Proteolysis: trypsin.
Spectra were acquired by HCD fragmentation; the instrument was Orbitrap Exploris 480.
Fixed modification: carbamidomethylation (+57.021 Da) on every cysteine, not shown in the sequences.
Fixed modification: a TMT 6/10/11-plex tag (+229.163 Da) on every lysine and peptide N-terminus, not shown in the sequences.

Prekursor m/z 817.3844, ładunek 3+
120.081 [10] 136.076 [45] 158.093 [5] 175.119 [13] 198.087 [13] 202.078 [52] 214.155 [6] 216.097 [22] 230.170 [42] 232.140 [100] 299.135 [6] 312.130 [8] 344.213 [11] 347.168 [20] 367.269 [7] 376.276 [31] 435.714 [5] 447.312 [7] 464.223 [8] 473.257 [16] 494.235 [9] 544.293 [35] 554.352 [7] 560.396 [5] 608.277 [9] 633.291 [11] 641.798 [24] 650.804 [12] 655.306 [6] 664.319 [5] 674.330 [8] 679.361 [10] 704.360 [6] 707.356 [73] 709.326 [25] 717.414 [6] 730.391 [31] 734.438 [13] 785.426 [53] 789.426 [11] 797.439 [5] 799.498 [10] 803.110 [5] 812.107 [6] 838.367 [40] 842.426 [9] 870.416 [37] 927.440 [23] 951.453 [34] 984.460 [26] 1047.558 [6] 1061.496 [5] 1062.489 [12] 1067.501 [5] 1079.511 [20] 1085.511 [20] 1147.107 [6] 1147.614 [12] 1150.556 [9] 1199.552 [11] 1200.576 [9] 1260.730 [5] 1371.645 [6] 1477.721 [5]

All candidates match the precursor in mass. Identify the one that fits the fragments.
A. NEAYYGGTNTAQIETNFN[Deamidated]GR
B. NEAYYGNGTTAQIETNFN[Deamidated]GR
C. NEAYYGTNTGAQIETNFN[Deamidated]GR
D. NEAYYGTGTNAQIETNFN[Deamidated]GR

A, i.e. NEAYYGGTNTAQIETNFN[Deamidated]GR.

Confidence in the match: 99%
Interpreted peaks: 120.081 (immonium F), 136.076 (immonium Y), 158.093 (y1-NH3), 175.119 (y1), 198.087 (internal-TN-H2O), 216.097 (internal-TN), 230.170 (whole tag), 232.140 (y2), 344.213 (b1), 347.168 (y3), 473.257 (b2), 494.235 (y4), 544.293 (b3), 608.277 (y5), 679.361 (a4), 707.356 (b4), 709.326 (y6), 838.367 (y7), 842.426 (a5), 870.416 (b5), 927.440 (b6), 951.453 (y8), 984.460 (b7), 1061.496 (y9-H2O), 1062.489 (y9-NH3), 1067.501 (b8-H2O), 1079.511 (y9), 1085.511 (b8), 1150.556 (y10), 1199.552 (b9), 1371.645 (b11)